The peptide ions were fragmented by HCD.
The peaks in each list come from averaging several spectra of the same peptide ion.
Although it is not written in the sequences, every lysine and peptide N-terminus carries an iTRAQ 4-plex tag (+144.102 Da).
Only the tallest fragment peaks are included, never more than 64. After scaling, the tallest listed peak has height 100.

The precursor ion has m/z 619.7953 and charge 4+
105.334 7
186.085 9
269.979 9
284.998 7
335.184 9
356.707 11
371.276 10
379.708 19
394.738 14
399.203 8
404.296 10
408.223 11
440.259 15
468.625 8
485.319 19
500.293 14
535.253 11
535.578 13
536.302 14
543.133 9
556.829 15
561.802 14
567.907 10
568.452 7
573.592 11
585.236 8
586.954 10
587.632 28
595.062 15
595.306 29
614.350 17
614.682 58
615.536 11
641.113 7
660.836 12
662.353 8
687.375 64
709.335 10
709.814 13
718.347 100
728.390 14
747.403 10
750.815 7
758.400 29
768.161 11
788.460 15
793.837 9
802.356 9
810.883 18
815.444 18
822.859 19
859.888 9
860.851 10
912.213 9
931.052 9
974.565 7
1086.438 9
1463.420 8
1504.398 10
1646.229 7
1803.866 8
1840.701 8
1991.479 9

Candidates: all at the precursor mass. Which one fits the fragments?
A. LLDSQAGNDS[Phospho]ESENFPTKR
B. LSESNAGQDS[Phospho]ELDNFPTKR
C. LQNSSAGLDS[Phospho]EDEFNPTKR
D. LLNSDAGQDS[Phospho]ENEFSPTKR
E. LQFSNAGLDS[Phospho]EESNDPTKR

Option D, LLNSDAGQDS[Phospho]ENEFSPTKR. In terms of matched b and y ions, the counts are 3 for A, 0 for B, 1 for C, 10 for D and 0 for E.

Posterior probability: 85%
Not ruled out: LLNSDAGQDSENEFS[Phospho]PTKR (10%)
Matched peaks (top candidate): 440.259 [y6^2], 561.802 [y8^2 +NE], 709.814 [y10^2 +S[Phospho]E], 859.888 [y13^2 +GQD], 573.592 [y13^3], 371.276 [b2 +LL], 485.319 [b3 +N], 687.375 [b5 +SD], 758.400 [b6 +A], 815.444 [b7 +G], 660.836 [y10-H3PO4^2], 718.347 [y11-H3PO4^2], 822.859 [y12-NH3^2], 810.883 [y13-H3PO4^2], 595.306 [p-H3PO4^4], 615.536 [p-NH3^4], 186.085 [int. GQ]